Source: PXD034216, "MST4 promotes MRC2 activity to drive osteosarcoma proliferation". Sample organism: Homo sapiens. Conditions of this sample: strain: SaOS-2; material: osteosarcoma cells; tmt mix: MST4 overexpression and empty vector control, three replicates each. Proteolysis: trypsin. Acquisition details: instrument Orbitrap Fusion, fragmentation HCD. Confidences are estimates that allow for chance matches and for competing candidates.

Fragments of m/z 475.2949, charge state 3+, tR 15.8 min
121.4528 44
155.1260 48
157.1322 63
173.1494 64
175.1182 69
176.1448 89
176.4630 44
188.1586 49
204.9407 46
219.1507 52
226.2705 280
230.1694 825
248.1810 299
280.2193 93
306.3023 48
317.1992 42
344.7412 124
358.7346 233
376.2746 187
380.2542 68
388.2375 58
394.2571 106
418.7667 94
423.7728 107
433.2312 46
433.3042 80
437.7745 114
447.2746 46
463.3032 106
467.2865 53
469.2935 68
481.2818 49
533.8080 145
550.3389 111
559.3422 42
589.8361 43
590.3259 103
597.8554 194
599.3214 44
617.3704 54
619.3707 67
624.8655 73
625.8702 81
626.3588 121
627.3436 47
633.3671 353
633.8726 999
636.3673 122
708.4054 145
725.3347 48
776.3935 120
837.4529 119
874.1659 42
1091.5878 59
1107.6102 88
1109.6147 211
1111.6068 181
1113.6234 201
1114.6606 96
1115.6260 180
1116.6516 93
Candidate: [TMT6plex]-K[TMT6plex]EASSSK[TMT6plex]
Match confidence: 99%
Lower-ranked matches: none
PTMs: a TMT 6/10/11-plex tag on the N-terminus, a TMT 6/10/11-plex tag on K1 and a TMT 6/10/11-plex tag on K7 | Calculated mass: 1422.8651 Da | Explained intensity: 27% | Cleavages seen: 6 of 6 | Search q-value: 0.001 | Taxon: Homo sapiens | Precursor neutral mass: 1422.863 Da
Fragment annotation: 376.2746: y1; 463.3032: y2; 550.3389: y3; 708.4054: y5; 837.4529: y6; 358.7346: b2++; 394.2571: b3++; 437.7745: b4++; 481.2818: b5++; 619.3707: y4-H2O; 469.2935: prec-H2O+++; 230.1694: intact tag